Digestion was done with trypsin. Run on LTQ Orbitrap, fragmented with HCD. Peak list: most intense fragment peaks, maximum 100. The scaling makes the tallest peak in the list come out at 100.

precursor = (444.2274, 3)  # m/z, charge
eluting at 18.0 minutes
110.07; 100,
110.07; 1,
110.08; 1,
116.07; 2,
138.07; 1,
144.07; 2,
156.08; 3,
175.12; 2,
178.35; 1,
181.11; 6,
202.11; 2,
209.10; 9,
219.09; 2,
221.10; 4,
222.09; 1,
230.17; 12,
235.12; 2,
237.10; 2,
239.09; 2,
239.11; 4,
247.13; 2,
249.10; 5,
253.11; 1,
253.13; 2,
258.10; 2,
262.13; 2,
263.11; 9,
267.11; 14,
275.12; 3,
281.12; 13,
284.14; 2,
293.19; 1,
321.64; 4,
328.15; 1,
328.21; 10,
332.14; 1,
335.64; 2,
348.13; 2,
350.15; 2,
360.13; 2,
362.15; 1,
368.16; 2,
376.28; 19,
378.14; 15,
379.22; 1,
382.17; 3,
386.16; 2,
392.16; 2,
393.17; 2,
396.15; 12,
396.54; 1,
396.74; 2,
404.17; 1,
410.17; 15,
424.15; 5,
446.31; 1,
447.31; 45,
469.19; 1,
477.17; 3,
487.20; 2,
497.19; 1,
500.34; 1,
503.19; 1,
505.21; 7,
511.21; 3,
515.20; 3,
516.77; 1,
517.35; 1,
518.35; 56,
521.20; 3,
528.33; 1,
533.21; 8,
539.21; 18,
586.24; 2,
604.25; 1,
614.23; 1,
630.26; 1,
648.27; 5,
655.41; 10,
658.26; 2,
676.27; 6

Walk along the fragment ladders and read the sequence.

The precursor, m/z 444.2274 with charge state 3+, has neutral mass 1329.660 Da.

y ladder (C-terminus first), start = water + proton (19.018):
y1 376.28: +357.26 = K(+229.16)
y2 447.31: +71.03 = A
y3 518.35: +71.04 = A
y4 655.41: +137.06 = H
Last y ion to whole peptide (MH+): 675.26 = a stretch of undetermined residues

b series | from N-terminus | start H+ (1.007):
b1 144.07: +143.06 = T with the terminal +42.01
b2 281.12: +137.05 = H
b3 410.17: +129.05 = E
b4 539.21: +129.04 = E
b5 676.27: +137.06 = H

The peptide matched here is [+42.0106]-THEEHHAAK[+229.1629]; its mass is calculated as 1329.663 Da.

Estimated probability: 99%
Identified fragments: 110.07: imm(H), 116.07: a1+, 144.07: b1+, 181.11: internal HA-CO, 209.10: internal HA, 230.17: tag ion, 239.11: internal HE-CO, 247.13: internal HH-CO, 249.10: internal HE-H2O, 253.13: a2+, 263.11: b2-H2O+, 267.11: internal HE, 275.12: internal HH, 281.12: b2+, 328.21: y4++, 376.28: y1+, 378.14: internal HEE-H2O, 382.17: a3+, 386.16: internal EHH-H2O, 392.16: b3-H2O+, 396.15: internal HEE, 396.54: y8+++, 396.74: y5++, 404.17: internal EHH, 410.17: b3+, 447.31: y2+, 469.19: b8-H2O++, 500.34: y3-H2O+, 511.21: a4+, 516.77: y7-H2O++, 518.35: y3+, 521.20: b4-H2O+, 533.21: internal HEEH, 539.21: b4+, 648.27: a5+, 655.41: y4+, 658.26: b5-H2O+, 676.27: b5+